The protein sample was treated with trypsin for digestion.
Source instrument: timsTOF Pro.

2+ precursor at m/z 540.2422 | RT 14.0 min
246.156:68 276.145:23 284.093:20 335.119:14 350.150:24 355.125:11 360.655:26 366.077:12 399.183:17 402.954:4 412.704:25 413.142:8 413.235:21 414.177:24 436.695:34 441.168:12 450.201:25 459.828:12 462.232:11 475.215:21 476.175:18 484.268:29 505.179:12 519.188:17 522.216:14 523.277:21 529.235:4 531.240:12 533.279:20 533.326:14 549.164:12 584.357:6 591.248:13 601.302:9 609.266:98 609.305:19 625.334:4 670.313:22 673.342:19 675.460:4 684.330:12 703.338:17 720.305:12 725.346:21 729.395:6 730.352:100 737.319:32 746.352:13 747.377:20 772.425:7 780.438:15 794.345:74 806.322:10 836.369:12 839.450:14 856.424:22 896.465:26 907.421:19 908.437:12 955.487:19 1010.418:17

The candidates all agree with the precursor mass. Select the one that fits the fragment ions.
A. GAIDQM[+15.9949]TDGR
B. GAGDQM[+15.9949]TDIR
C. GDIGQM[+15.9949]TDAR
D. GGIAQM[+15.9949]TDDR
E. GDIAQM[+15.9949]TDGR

C, sequence GDIGQM[+15.9949]TDAR. A count of matched b and y ions gives 0 for A, 0 for B, 6 for C, 0 for D and 2 for E.

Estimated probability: 99%
Peak identities: 246.156 is y2; 360.655 is y6-NH3^2+; 462.232 is y4; 531.240 is precursor-H2O^2+; 591.248 is y5-H2O; 609.266 is y5; 720.305 is y6-NH3; 730.352 is y7-CH4SO; 737.319 is y6; 794.345 is y7; 907.421 is y8